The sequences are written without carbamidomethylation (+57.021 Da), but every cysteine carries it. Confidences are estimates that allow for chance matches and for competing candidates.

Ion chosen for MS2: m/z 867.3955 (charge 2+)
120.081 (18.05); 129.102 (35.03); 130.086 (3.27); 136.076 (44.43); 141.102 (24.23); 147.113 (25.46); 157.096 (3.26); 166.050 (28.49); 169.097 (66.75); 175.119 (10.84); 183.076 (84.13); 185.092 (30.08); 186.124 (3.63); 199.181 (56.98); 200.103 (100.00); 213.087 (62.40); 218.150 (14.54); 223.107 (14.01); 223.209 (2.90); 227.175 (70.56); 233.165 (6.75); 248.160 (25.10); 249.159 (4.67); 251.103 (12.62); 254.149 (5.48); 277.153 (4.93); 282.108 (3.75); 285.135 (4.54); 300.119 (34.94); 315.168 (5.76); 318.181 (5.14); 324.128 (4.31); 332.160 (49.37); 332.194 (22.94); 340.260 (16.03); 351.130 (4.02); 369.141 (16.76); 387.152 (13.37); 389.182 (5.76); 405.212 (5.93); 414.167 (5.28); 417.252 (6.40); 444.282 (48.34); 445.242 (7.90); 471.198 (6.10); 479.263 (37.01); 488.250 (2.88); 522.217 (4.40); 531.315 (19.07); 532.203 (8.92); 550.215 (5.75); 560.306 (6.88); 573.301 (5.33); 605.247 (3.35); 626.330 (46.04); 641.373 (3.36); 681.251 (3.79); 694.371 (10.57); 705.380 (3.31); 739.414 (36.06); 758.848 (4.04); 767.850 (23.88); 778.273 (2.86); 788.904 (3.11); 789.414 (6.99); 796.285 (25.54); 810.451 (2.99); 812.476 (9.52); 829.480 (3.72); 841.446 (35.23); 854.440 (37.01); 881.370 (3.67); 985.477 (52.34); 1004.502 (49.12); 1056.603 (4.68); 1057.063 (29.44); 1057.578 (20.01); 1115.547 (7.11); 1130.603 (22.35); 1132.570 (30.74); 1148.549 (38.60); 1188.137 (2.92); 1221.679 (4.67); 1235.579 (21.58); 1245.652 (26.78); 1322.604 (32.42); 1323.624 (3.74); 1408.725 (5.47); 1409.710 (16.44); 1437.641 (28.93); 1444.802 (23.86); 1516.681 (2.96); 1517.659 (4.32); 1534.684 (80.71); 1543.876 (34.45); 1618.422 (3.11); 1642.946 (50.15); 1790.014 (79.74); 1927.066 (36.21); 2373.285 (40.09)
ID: AQPDSSYMDLFFNAK
Probability correct: 99%
Other candidates: nothing close
Mods: none
Molecular formula: C78H112N18O25S
Monoisotopic mass: 1732.7767 Da
Error: -0.1 ppm
Explained intensity: 40%
Cleavages seen: 13 of 14
Source protein: CoA-binding protein (NVIE_003120, A0A060HMT2)
Position in protein: 243-257
Organism: Nitrososphaera viennensis
Observed mass: 1732.776 Da
What each peak is: 200.10 b2, 183.08 b2-NH3, 1534.68 y13, 985.48 y8, 626.33 y5, 136.08 Imm-Y, 1148.55 y9, 479.26 y4, 854.44 y7, 739.41 y6, 129.10 y1-H2O, 300.12 PDS internal, 1322.60 y11, 1437.64 y12, 147.11 y1, 767.85 y13++, 332.19 y3, 1235.58 y10, 120.08 Imm-F, 218.15 y2, 387.15 PDSS internal, 315.17 y3-NH3, 550.22 PDSSY internal, 1517.66 y13-NH3, 758.85 y13-H2O++, 681.25 PDSSYM internal, 282.11 PDS-H2O internal, 130.09 y1-NH3, 1516.68 y13-H2O

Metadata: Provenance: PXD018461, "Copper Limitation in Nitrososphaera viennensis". Biological source: Nitrososphaera viennensis EN76. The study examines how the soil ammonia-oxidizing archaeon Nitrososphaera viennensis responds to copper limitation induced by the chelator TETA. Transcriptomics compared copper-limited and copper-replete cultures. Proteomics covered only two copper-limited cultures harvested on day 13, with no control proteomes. Recorded for this sample: strain: EN76; material: cells; treatment: copper limitation (TETA chelator); time: 13 days; extract: TRIzol protein extract. The protease here was trypsin. The instrument used was Q Exactive Plus. Processing: isotope clusters collapsed and converted to charge 1; other peaks left as measured.